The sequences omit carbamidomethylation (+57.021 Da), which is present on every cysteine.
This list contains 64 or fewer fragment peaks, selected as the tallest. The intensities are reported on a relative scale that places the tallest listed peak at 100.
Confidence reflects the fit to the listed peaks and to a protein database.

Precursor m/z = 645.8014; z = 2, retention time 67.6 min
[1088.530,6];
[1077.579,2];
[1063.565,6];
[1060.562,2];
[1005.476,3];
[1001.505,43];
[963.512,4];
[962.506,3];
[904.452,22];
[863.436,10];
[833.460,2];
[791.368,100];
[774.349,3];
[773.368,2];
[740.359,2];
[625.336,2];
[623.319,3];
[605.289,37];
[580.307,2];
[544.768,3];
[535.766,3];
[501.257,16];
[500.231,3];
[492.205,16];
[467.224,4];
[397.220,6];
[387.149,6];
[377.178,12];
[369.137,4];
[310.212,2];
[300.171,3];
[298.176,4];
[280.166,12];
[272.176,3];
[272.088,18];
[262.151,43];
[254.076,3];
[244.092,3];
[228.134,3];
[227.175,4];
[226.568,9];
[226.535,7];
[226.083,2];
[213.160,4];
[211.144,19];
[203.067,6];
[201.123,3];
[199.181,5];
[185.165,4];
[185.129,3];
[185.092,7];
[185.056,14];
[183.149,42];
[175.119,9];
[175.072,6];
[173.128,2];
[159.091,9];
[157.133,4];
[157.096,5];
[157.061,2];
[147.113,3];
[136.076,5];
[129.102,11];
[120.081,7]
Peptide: DSSPIWLDDSR
Match confidence: secure
Competing matches: none found
Modifications: none | Molecular formula: C55H83N15O21 | Mass error: -0.4 ppm | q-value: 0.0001 | Protein match: Dipeptidyl aminopeptidase/acylaminoacyl peptidase (Ferpe_1527, H9UDK2) | Taxon: Fervidobacterium pennivorans | Observed mass: 1289.588 Da
Matched peaks: y6 at 791.368; y8 at 1001.505; y2 at 262.151; PI-CO internal at 183.149; y5 at 605.289; y7 at 904.452; PI internal at 211.144; b3-H2O at 272.088; y4 at 492.205; y8^2 at 501.257; b2-H2O at 185.056; SPI-H2O internal at 280.166; y3 at 377.178; imm W at 159.091; y1 at 175.119; SP internal at 185.092; b2 at 203.067; y9 at 1088.530; b4 at 387.149; PIW internal at 397.220; a2 at 175.072; SP-CO internal at 157.096; b4-H2O at 369.137; SPI internal at 298.176; IW internal at 300.171; y9^2 at 544.768; IW-CO internal at 272.176; b5 at 500.231; y9-H2O^2 at 535.766; PIWLDD internal at 740.359; PIWLD internal at 625.336

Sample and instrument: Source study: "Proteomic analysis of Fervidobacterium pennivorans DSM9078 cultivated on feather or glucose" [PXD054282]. Species sampled: Fervidobacterium pennivorans DSM 9078. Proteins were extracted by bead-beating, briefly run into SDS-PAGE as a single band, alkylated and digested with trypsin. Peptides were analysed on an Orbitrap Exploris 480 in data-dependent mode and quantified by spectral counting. Sample details: strain: DSM 9078; genome: CP003260. Digestion: trypsin. Mass spectrometer: Orbitrap Exploris 480.